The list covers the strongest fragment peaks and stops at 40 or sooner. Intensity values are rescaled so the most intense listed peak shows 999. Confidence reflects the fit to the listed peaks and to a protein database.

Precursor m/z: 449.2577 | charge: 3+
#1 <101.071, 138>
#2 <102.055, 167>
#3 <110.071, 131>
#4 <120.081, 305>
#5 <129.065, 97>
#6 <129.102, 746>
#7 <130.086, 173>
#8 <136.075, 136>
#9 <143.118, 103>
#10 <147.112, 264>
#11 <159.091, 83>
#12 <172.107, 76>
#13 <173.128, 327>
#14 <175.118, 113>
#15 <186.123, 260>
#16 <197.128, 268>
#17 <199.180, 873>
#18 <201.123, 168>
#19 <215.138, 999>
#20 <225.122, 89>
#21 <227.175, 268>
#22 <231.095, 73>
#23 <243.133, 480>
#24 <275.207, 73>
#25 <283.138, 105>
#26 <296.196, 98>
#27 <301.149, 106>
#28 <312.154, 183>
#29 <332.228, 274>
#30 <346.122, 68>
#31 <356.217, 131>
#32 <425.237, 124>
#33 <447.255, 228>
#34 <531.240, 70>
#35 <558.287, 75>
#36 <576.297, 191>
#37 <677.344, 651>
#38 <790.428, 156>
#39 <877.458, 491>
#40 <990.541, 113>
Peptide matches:
#1 LLEISITEDGKK - 99%
Precursor error: +0.9 ppm
Cleavages seen: 10 of 11
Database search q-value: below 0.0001
Species: Phaeodactylum tricornutum
Precursor neutral mass: 1344.751 Da
Order not shown by the fragments: none
Fragment ions: imm. E = 102.055, y1-H2O+ = 129.102, y1-NH3+ = 130.086, y1+ = 147.112, IS-CO internal = 173.128, GK internal = 186.123, IT-H2O internal = 197.128, a2+ = 199.180, IS internal = 201.123, IT internal = 215.138, LE-H2O internal = 225.122, b2+ = 227.175, TE internal = 231.095, LE internal = 243.133, y2+ = 275.207, DGK internal = 301.149, y3+ = 332.228, TED internal = 346.122, b3+ = 356.217, y4+ = 447.255, y5-H2O+ = 558.287, y5+ = 576.297, y6+ = 677.344, y7+ = 790.428, y8+ = 877.458, y9+ = 990.541

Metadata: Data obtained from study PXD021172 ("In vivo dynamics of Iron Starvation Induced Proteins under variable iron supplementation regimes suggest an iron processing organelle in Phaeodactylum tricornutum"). The sample derives from Phaeodactylum tricornutum. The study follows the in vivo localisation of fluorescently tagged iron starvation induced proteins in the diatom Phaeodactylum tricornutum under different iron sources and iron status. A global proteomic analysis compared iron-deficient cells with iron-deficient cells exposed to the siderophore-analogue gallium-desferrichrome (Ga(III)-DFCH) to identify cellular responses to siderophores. The sample: material: cells. Cleavage enzyme: trypsin. Tandem mass spectra were obtained on Q Exactive Plus.